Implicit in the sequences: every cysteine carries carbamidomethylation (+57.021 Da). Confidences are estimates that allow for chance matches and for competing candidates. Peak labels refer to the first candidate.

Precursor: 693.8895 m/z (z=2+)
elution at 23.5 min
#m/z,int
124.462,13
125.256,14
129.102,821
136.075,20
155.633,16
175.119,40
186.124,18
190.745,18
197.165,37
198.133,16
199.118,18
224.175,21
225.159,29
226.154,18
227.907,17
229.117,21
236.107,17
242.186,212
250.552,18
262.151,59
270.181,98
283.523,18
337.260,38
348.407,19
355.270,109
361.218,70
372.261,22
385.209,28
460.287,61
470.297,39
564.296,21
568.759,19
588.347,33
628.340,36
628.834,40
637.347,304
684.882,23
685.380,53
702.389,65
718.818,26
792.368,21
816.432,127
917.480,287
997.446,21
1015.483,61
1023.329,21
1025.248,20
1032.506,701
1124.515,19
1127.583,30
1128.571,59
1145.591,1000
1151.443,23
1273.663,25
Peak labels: 1145.591 y10, 1032.506 y9, 637.347 y11++, 917.480 y8, 242.186 b2, 816.432 y7, 355.270 b3, 361.218 y3, 702.389 y6, 1015.483 y9-NH3, 460.287 y4, 1128.571 y10-NH3, 262.151 y2, 175.119 y1, 628.834 y11-NH3++, 470.297 b4, 337.260 b3-H2O, 628.340 y11-H2O++, 588.347 y5, 1127.583 y10-H2O, 225.159 b2-NH3, 684.882 p-H2O++, 229.117 internal-ID, 224.175 b2-H2O, 564.296 y10-H2O++
Assignment: IKIDTNNQVVSR (confidence 0.99)
Mods: none; Formula: C58H103N19O20; Monoisotopic mass: 1385.7627 Da; Error: +1.3 ppm; Protein match: Carbohydrate binding module family 6 protein (Fjoh_3324, A5FEN6); Location: 124-135; Measured neutral mass: 1385.764 Da

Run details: The biological material was derived from Flavobacterium johnsoniae UW101. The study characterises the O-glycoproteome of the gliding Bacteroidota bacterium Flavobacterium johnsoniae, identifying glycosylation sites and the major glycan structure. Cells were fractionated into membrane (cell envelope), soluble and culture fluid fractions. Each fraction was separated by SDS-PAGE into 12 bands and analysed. Recorded for this sample: strain: UW101; extract: SDS-PAGE gel bands, trypsin digest. The protease here was trypsin. What were the spectra measured on? Orbitrap Fusion Lumos.